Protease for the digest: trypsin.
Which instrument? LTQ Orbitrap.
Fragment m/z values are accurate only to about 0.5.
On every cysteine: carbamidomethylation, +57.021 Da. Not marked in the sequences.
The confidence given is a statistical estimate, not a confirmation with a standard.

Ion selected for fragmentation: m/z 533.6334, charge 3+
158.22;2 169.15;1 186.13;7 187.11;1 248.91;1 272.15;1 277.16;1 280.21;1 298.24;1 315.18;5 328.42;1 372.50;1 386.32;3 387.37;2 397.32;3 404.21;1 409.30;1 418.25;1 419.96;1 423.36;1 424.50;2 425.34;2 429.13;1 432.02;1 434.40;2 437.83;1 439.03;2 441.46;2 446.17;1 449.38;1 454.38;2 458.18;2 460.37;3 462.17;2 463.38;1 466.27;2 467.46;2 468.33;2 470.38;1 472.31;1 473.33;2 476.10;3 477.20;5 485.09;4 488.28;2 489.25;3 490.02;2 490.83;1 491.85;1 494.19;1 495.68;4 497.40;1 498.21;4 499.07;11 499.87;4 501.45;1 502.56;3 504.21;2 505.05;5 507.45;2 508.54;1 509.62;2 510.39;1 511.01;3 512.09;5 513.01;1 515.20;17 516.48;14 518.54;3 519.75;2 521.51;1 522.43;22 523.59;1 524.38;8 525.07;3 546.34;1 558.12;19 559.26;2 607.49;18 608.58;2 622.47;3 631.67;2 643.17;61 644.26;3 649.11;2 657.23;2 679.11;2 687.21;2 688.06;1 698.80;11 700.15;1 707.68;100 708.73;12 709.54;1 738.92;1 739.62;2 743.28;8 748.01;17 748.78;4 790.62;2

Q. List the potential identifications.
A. {"NAEAVLQGQGLSGKVK": 0.99}

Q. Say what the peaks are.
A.
y(14)^2: 707.68
y(13)^2: 643.17
y(11)^2: 558.12
y(12)^2: 607.49
y(14)-H2O^2 or y(14)-NH3^2: 698.80
b(2): 186.13
b(3): 315.18
b(4): 386.32
y(5): 518.54